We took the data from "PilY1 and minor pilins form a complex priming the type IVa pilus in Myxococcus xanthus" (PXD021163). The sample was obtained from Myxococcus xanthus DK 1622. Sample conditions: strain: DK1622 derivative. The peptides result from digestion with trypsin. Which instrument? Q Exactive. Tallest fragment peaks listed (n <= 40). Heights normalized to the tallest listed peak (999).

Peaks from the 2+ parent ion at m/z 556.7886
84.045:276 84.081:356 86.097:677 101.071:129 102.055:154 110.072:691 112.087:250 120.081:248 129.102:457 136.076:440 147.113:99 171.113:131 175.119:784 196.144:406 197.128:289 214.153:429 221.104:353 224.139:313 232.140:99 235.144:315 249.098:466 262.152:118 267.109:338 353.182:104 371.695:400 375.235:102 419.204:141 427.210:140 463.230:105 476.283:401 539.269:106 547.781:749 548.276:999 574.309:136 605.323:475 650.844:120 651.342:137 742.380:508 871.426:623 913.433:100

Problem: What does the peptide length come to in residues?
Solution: Residues: 9.

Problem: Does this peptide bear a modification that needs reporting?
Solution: No, none to report.

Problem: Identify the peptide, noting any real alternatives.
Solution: QLEHETLSR (confidence 0.99)

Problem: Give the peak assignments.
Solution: 175.119: y1; 262.152: y2; 375.235: y3; 476.283: y4; 605.323: y5; 742.380: y6; 371.695: y6++; 871.426: y7; 427.210: y7-H2O++; 224.139: b2-H2O; 353.182: b3-H2O; 101.071: a1; 214.153: a2; 547.781: precursor-H2O++; 548.276: precursor-NH3++; 249.098: int EH-H2O; 267.109: int EH; 84.045: E-H2O immonium; 86.097: L/I immonium; 102.055: E immonium; 110.072: H immonium; 112.087: R-NH3 immonium

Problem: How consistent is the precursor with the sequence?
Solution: theoretical_mz=556.7884; error=+0.4 ppm.